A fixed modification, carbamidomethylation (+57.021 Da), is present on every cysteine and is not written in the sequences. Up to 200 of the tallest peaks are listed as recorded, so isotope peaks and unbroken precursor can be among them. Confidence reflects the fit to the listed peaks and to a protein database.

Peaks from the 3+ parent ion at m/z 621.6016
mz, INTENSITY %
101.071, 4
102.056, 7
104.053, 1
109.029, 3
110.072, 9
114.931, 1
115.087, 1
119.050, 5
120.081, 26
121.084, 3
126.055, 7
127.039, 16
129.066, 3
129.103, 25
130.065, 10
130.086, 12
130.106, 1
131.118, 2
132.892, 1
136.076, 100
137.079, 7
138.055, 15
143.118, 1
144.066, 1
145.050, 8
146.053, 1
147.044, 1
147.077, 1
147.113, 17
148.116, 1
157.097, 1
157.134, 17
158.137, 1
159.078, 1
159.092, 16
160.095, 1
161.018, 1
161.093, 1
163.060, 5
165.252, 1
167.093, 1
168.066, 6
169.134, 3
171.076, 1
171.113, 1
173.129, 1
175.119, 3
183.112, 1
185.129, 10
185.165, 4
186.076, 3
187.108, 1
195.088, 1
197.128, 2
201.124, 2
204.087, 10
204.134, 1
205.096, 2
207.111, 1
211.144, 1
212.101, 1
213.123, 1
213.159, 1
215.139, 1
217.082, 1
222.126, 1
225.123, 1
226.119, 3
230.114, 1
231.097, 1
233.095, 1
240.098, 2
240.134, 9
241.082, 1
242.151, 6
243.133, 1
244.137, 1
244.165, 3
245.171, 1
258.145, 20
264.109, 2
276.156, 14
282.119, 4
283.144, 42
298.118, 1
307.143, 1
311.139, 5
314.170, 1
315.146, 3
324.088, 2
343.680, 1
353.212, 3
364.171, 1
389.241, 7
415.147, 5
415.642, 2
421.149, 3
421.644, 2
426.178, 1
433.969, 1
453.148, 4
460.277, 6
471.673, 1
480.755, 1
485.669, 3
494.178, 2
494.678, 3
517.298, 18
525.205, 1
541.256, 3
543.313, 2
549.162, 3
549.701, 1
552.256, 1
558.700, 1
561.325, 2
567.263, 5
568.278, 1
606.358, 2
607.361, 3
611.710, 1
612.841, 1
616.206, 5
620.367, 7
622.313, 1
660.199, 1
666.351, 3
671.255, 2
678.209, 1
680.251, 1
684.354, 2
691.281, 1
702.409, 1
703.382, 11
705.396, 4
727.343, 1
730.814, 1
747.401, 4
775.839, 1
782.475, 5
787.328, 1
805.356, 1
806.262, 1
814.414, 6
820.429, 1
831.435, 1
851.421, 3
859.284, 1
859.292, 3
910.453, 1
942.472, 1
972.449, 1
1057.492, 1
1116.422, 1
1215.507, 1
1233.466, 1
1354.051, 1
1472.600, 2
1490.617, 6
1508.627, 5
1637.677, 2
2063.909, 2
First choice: YFSGHENEQWTAIEK + an aluminium ion in place of three protons (+23.958 Da) (site open) [0.90]
Taxon: Trypanosoma brucei | Neutral mass: 1861.783 Da
Explained peaks:
Q immonium	101.071
E immonium	102.056
H immonium	110.072
F immonium	120.081
F immonium 13C	121.084
y1-H2O	129.103
y1-NH3	130.086
y1-H2O 13C	130.106
Y immonium	136.076
Y immonium 13C	137.079
y1	147.113
y1 13C	148.116
internal AI-CO	157.134
internal AI-CO 13C	158.137
W immonium	159.092
W immonium 13C	160.095
internal GH-CO	167.093
internal AI	185.129
internal GH	195.088
internal IE-CO	215.139
y4-NH3^2	222.126
internal IE-H2O	225.123
internal IE	243.133
y2-H2O	258.145
internal SGH-H2O	264.109
y2	276.156
internal SGH	282.119
a2	283.144
b2	311.139
internal AIE	314.170
internal QW	315.146
y3	389.241
b7-H2O^2	421.149
b7-NH3^2	421.644
y4	460.277
b8-H2O^2	485.669
b8^2	494.678
y5-H2O	543.313
b9-H2O^2	549.701
b9^2	558.700
y5	561.325
y6	747.401
b7	859.292

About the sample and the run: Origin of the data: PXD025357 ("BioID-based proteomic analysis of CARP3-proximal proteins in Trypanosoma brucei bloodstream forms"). Sampled organism(s): Trypanosoma brucei. The sample: material: cells; time: bloodstream form. Enzyme used for proteolysis: trypsin. Note that the instrument was Q Exactive. Peaks come from MaxQuant's processed lists, in which most multiply charged fragments are given as 1+.